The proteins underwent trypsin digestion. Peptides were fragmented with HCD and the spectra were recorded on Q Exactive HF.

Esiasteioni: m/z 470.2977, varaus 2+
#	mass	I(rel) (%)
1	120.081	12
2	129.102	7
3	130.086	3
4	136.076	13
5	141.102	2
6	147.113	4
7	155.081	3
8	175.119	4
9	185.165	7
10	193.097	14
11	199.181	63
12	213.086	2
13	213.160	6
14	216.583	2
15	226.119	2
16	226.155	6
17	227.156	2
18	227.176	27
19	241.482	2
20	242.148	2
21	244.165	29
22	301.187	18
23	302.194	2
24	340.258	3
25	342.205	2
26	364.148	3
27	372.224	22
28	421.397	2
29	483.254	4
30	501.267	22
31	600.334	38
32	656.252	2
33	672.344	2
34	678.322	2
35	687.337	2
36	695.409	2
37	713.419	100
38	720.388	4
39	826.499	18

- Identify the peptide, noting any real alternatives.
  LLLVEAGPK
Confidence: high

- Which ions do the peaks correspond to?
  y7	713.419
a2	199.181
y6	600.334
y2	244.165
b2	227.176
y4	372.224
y5	501.267
y8	826.499
y3	301.187
LV-CO internal	185.165
y1-H2O	129.102
y2-H2O	226.155
LV internal	213.160
y5-H2O	483.254
y1	147.113
b3	340.258
GP internal	155.081
y1-NH3	130.086
LVE internal	342.205
y7-H2O	695.409
AGP internal	226.119